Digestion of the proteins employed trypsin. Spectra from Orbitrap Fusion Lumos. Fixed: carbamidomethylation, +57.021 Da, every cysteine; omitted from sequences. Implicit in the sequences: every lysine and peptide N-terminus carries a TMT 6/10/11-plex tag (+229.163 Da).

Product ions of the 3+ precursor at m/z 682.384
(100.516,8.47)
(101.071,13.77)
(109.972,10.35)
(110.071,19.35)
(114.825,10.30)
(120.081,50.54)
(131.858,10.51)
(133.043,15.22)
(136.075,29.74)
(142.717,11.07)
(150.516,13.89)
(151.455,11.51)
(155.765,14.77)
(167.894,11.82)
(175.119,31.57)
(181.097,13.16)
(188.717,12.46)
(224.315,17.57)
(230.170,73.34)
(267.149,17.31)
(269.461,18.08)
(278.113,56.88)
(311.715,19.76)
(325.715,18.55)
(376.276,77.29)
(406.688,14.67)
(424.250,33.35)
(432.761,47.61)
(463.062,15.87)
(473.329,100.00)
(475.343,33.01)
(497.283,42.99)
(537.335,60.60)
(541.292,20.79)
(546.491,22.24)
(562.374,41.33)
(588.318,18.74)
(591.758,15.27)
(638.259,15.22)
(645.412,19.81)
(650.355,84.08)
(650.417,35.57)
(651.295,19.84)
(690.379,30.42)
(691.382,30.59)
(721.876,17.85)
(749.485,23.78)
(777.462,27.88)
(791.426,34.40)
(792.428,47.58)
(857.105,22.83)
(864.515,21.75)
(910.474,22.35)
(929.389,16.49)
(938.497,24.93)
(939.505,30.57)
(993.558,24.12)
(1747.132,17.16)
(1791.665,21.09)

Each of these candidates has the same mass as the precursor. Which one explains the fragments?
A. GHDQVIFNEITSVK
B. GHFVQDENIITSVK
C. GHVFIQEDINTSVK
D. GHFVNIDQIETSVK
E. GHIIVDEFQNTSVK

Candidate E. Matched b and y ion counts: 4 for A, 4 for B, 5 for C, 4 for D and 13 for E.

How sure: 0.99
Labelled peaks: 101.07 is Q immonium; 110.07 is H immonium; 120.08 is F immonium; 230.17 is cleaved tag; 325.72 is b4++; 376.28 is y1; 424.25 is b2; 432.76 is b6++; 475.34 is y2; 497.28 is b7++; 537.34 is b3; 562.37 is y3; 645.41 is y4-H2O; 650.42 is b4; 749.49 is b5; 777.46 is y5; 864.52 is b6; 993.56 is b7